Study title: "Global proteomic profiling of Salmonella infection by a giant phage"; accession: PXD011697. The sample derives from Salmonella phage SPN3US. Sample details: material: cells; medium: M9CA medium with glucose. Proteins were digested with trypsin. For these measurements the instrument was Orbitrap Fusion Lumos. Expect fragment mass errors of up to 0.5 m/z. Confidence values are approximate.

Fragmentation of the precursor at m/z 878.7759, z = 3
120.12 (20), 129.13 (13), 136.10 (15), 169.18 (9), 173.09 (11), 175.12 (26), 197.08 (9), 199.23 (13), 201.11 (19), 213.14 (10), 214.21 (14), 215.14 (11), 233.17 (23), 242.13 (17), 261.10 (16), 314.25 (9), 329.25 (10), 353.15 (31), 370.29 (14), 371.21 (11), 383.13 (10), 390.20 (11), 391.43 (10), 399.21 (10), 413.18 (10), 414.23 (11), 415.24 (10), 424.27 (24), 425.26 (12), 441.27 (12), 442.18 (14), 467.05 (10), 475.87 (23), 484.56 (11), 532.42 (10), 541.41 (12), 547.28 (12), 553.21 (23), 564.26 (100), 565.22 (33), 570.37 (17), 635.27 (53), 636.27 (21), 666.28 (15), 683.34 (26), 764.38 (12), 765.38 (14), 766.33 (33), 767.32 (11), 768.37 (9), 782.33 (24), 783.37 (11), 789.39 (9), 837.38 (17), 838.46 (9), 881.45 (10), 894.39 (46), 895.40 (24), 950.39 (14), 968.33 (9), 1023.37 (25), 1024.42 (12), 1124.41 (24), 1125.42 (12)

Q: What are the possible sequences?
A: QLQAEIVVSLVDSQTEGAMAPYER (prob. 99%)

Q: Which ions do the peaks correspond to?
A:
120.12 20 unassigned
129.13 13 unassigned
136.10 15 imm(Y)
169.18 9 unassigned
173.09 11 unassigned
175.12 26 y1
197.08 9 unassigned
199.23 13 unassigned
201.11 19 unassigned
213.14 10 unassigned
214.21 14 a2
215.14 11 unassigned
233.17 23 unassigned
242.13 17 b2
261.10 16 unassigned
314.25 9 unassigned
329.25 10 unassigned
353.15 31 b3-NH3
370.29 14 b3
371.21 11 unassigned
383.13 10 unassigned
390.20 11 unassigned
391.43 10 unassigned
399.21 10 unassigned
413.18 10 a4
414.23 11 unassigned
415.24 10 unassigned
424.27 24 unassigned
425.26 12 unassigned
441.27 12 b4
442.18 14 unassigned
467.05 10 unassigned
475.87 23 unassigned
484.56 11 unassigned
532.42 10 unassigned
541.41 12 unassigned
547.28 12 y4-NH3
553.21 23 b5-NH3
564.26 100 y4
565.22 33 y4 13C
570.37 17 b5
635.27 53 y5
636.27 21 y5 13C
666.28 15 b6-NH3
683.34 26 b6
764.38 12 b7-H2O
765.38 14 b7-NH3
766.33 33 y6
767.32 11 y6 13C
768.37 9 unassigned
782.33 24 b7
783.37 11 b7 13C
789.39 9 unassigned
837.38 17 y7
838.46 9 y7 13C
881.45 10 b8
894.39 46 y8
895.40 24 y8 13C
950.39 14 unassigned
968.33 9 unassigned
1023.37 25 y9
1024.42 12 y9 13C
1124.41 24 y10
1125.42 12 y10 13C

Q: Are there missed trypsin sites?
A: Missed sites: 0.